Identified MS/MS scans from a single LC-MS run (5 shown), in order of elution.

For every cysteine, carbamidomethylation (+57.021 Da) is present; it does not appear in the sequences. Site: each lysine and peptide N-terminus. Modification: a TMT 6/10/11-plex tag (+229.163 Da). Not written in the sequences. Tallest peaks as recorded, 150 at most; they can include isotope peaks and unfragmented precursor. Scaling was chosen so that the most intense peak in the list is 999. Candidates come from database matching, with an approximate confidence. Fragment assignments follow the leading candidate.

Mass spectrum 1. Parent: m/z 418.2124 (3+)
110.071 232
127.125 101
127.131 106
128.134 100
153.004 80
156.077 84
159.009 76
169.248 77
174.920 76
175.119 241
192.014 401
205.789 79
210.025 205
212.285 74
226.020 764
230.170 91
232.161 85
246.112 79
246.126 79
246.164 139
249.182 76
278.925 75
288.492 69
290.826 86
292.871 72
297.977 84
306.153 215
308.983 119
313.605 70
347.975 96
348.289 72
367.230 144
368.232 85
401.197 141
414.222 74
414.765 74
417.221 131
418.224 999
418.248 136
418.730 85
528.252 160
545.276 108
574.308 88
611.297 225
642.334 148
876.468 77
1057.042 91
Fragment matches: y1 (175.12), y4 (545.28), y5 (642.33), b1 (367.23), b3 (611.30), b3++ (306.15), y4-NH3 (528.25), imm. H (110.07), cleaved tag (230.17), reporter ion (127.13), reporter ion (127.13), reporter ion (128.13)
Proposed sequence: HEDPQQNR - 95%
Chemical formula: C48[13C]4H82N17[15N]O18; Mass error: -0.4 ppm; Share of listed intensity explained: 27%; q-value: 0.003

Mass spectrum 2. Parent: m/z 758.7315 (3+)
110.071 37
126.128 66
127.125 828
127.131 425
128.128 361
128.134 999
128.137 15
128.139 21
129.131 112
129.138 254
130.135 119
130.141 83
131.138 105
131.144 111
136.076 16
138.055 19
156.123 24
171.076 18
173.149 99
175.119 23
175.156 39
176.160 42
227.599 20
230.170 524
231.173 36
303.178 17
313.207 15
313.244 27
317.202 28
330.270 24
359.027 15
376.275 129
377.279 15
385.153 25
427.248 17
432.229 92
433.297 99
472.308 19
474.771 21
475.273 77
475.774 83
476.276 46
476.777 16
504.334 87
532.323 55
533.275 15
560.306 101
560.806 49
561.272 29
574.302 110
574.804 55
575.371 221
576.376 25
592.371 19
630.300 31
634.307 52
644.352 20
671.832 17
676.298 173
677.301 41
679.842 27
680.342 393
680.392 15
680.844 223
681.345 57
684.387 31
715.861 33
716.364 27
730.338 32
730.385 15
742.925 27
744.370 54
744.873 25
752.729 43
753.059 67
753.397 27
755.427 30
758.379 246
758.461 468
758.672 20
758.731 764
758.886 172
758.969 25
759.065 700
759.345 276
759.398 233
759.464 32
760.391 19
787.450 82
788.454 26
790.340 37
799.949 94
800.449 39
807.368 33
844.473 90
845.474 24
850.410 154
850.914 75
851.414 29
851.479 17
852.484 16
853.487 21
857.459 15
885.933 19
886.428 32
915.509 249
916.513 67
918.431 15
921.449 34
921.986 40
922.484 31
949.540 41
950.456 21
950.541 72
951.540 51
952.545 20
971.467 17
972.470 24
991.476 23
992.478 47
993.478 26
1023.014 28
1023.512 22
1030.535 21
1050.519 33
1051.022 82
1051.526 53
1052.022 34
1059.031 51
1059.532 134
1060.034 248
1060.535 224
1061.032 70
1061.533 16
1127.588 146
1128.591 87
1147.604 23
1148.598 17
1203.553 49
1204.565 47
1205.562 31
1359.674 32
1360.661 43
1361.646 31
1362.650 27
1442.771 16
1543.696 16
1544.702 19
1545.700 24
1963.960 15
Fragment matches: y1 (376.28), y2 (433.30), y3 (504.33), y4 (575.37), y6 (787.45), y7 (844.47), y8 (915.51), y9 (1030.54), y10 (1127.59), y11++ (742.93), y12++ (799.95), y13++ (857.46), y14++ (921.99), b1 (317.20), b2 (432.23), b3 (561.27), b4 (676.30), b5 (790.34), b6 (1147.60), b6++ (574.30), b8 (1359.67), b8++ (680.34), b9++ (715.86), b10++ (744.37), b12++ (850.41), b13++ (885.93), b14++ (921.45), b8-NH3++ (671.83), a3 (533.28), parent-H2O+++ (752.73), parent-NH3+++ (753.06), parent+++ (758.73), internal NK (472.31), internal DNKP (684.39), cleaved tag (230.17), reporter ion (126.13), reporter ion (127.13), reporter ion (127.13), reporter ion (128.13), reporter ion (128.13), reporter ion (128.14), reporter ion (128.14), reporter ion (129.13), reporter ion (129.14), reporter ion (130.14), reporter ion (130.14), reporter ion (131.14), reporter ion (131.14), cleaved tag M+1 (231.17), y1 M+1 (377.28), b6++ M+1 (574.80), y4 M+1 (576.38), b4 M+1 (677.30), b8++ M+1 (680.84), b8++ M+2 (681.35), b9++ M+1 (716.36), b10++ M+1 (744.87), parent-NH3+++ M+1 (753.40), parent+++ M+1 (759.07), parent+++ M+2 (759.40), y6 M+1 (788.45), y12++ M+1 (800.45), y7 M+1 (845.47), b12++ M+1 (850.91), b12++ M+2 (851.41), b13++ M+1 (886.43), y8 M+1 (916.51), y14++ M+1 (922.48), y10 M+1 (1128.59), b6 M+1 (1148.60)
Proposed sequence: SDEDNKPDAGPDAAGK - 99%
Chemical formula: C87[13C]12H159N22[15N]3O35; Mass error: -0.8 ppm; Share of listed intensity explained: 69%; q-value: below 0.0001

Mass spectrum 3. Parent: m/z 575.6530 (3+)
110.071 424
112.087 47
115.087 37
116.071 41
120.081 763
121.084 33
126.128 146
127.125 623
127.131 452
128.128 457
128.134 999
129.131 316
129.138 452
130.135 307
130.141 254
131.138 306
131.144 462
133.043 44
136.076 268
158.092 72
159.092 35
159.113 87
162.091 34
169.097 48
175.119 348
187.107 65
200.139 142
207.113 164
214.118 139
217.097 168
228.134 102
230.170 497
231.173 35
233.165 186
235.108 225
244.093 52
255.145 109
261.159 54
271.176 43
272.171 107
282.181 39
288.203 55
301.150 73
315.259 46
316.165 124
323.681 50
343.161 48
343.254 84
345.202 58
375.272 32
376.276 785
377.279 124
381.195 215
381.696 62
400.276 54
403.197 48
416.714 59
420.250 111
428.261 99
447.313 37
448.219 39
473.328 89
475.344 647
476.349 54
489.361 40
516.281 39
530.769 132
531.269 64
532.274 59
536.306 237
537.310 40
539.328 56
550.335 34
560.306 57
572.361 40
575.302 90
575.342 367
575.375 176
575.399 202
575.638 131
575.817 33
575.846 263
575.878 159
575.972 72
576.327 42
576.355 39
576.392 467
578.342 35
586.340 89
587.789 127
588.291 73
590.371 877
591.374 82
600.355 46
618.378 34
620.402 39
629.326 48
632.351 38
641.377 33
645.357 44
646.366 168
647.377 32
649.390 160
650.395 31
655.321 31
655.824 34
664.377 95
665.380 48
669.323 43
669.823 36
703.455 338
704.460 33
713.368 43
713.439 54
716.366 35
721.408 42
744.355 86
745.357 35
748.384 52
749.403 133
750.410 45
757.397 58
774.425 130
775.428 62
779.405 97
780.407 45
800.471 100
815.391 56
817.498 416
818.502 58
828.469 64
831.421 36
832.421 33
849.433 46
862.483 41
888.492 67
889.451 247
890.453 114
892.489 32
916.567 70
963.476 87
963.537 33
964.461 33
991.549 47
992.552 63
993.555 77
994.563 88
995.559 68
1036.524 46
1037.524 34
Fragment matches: y1 (376.28), y2 (536.31), y3 (649.39), b2 (400.28), b3 (560.31), b5 (748.38), b6 (849.43), b7 (963.48), b4-H2O (629.33), b6-H2O (831.42), imm. C(cam) (133.04), cleaved tag (230.17), reporter ion (126.13), reporter ion (127.13), reporter ion (127.13), reporter ion (128.13), reporter ion (128.13), reporter ion (129.13), reporter ion (129.14), reporter ion (130.14), reporter ion (130.14), reporter ion (131.14), reporter ion (131.14), cleaved tag M+1 (231.17), y1 M+1 (377.28), y2 M+1 (537.31), y3 M+1 (650.40), b6-H2O M+1 (832.42)
Proposed sequence: GICSTTNILCK - 90%
Chemical formula: C67[13C]8H131N17[15N]2O22S2; Mass error: +0.3 ppm; Share of listed intensity explained: 35%; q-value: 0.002

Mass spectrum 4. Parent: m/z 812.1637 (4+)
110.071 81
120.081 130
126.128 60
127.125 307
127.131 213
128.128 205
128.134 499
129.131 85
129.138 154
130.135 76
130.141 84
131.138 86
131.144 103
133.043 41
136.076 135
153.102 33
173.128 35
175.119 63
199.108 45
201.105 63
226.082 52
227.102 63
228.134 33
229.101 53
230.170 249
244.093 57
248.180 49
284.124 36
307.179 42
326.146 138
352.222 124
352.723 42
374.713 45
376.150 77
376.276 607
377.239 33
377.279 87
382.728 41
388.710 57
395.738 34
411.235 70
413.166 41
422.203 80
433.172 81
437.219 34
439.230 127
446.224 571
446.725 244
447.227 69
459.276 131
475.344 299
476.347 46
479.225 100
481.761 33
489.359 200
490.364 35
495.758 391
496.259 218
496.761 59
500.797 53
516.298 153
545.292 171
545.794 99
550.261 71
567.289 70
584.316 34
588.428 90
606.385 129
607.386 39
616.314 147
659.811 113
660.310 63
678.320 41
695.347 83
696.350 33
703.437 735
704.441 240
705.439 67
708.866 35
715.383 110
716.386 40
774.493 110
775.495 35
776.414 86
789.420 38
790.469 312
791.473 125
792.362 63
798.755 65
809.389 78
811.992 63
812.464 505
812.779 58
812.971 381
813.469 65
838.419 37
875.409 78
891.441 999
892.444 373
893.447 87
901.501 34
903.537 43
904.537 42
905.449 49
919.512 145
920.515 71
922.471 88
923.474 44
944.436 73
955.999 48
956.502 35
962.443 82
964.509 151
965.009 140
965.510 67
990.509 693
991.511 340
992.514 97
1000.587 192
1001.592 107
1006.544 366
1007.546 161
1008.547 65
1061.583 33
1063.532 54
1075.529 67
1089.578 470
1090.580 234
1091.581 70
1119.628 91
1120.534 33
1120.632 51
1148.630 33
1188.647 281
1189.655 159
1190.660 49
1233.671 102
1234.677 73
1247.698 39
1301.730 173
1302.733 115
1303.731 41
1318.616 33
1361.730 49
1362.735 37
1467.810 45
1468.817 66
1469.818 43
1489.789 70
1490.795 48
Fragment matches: y1 (376.28), y2 (489.36), y3 (588.43), y5 (774.49), y6 (903.54), y7 (1000.59), y7++ (500.80), y16++ (964.51), b4 (616.31), b5 (715.38), b6 (875.41), b7 (962.44), b8 (1075.53), b10 (1318.62), y16-NH3++ (956.00), b7-H2O (944.44), imm. F (120.08), imm. C(cam) (133.04), imm. Y (136.08), cleaved tag (230.17), reporter ion (126.13), reporter ion (127.13), reporter ion (127.13), reporter ion (128.13), reporter ion (128.13), reporter ion (129.13), reporter ion (129.14), reporter ion (130.14), reporter ion (130.14), reporter ion (131.14), reporter ion (131.14), y1 M+1 (377.28), y2 M+1 (490.36), b5 M+1 (716.39), y5 M+1 (775.50), y6 M+1 (904.54), y16-NH3++ M+1 (956.50), y16++ M+1 (965.01), y16++ M+2 (965.51), y7 M+1 (1001.59)
Proposed sequence: VDGDVCSLNEFSITGSTYAPEGEVLK - 99%
Chemical formula: C136[13C]8H227N31[15N]2O49S; Mass error: +1.3 ppm; Share of listed intensity explained: 27%; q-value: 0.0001

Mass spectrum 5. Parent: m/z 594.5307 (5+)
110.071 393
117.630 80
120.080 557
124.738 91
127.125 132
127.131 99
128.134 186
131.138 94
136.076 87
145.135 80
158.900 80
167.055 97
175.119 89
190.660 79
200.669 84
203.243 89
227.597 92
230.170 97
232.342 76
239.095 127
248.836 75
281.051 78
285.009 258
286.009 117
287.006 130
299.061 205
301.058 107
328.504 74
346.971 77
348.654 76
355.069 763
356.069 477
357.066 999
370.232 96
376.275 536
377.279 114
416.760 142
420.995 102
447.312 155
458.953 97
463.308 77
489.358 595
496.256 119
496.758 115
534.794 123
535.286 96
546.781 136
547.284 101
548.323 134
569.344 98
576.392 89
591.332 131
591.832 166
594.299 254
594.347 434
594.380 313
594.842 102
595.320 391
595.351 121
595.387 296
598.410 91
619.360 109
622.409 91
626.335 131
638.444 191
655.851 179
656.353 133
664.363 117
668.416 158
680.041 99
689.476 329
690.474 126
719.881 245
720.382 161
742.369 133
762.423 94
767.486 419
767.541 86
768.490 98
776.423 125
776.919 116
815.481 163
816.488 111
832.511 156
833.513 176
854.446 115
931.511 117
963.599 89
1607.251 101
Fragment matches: y1 (175.12), y5 (626.34), y7 (854.45), y8++ (496.26), y9++ (546.78), y17+++ (680.04), b6 (931.51), b8++ (591.33), b9++ (655.85), b10++ (719.88), b11++ (776.42), imm. H (110.07), cleaved tag (230.17), reporter ion (127.13), reporter ion (127.13), reporter ion (128.13), reporter ion (131.14), y8++ M+1 (496.76), y9++ M+1 (547.28), b8++ M+1 (591.83), b9++ M+1 (656.35), b10++ M+1 (720.38), b11++ M+1 (776.92)
Proposed sequence: DLTVLCHLEQLLLVTHLDLSHNR - 99%
Chemical formula: C128[13C]4H219N36[15N]O38S; Mass error: +0.1 ppm; Share of listed intensity explained: 21%; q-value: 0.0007

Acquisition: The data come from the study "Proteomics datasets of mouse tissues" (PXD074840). Organism: Mus musculus. Conditions of this sample: strain: C57BL/6N; sex: male and female mixed in TMT set. For digestion, trypsin was used. Spectra from Orbitrap Exploris 240, fragmentation method HCD.